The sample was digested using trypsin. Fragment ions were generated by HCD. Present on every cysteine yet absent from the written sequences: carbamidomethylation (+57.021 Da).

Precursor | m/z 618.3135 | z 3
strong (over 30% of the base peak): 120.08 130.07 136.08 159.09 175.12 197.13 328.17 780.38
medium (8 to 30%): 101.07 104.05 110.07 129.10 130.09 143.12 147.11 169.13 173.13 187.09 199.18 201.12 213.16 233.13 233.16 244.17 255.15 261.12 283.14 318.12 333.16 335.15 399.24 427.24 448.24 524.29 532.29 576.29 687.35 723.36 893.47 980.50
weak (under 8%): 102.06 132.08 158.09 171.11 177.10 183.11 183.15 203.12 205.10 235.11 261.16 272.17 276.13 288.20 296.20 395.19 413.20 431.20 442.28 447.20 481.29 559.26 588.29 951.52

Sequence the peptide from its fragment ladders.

The neutral mass is 1851.919 Da for the 3+ precursor at m/z 618.3135.

The y ladder begins at 19.018 (water plus a proton) and is read from the C-terminus:
y1 175.12: +156.10 = R
y2 335.15: +160.03 = C(+57.02)
y3 448.24: +113.09 = L/I
y4 576.29: +128.05 = Q
y5 723.36: +147.07 = F
y6 780.38: +57.02 = G
y7 893.47: +113.09 = L/I
y8 980.50: +87.03 = S
Subtracting the last y ion from MH+: 872.43 = residues not identified by this step

The b-ion series, read from the N-terminus, with a start of 1.007 (one proton):
b2 197.13: +196.12 = a gap that could be P + V
b3 328.17: +131.04 = M
b4 427.24: +99.07 = V
b5 524.29: +97.05 = P
b6 687.35: +163.06 = Y

Given the precursor mass, the b ion at 687.35 and the y ion at 980.50 break bonds that are 186.08 apart: W

Combined: [gap 196.12]MVPYWSLGFQLCR. These steps give only the mass of each gap. I and L are not distinguished.

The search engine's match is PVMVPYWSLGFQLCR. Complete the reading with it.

196.12: PV, 196.121 by calculation
The whole peptide comes to 1851.916 Da, against 1851.919 measured.

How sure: near certain
Ions assigned: 120.08: imm(F); 780.38: y6; 159.09: imm(W); 328.17: b3; 136.08: imm(Y); 197.13: b2; 175.12: y1; 427.24: b4; 201.12: SL internal; 723.36: y5; 169.13: a2; 980.50: y8; 233.13: PY-CO internal; 576.29: y4; 173.13: SL-CO internal; 893.47: y7; 261.12: PY internal; 448.24: y3; 101.07: imm(Q); 318.12: y2-NH3; 687.35: b6; 399.24: a4; 524.29: b5; 335.15: y2; 333.16: GFQ internal; 143.12: LG-CO internal; 104.05: imm(M); 177.10: GF-CO internal; 183.11: SL-H2O internal; 205.10: GF internal; 158.09: y1-NH3; 171.11: LG internal; 276.13: FQ internal; 559.26: y4-NH3; 431.20: y3-NH3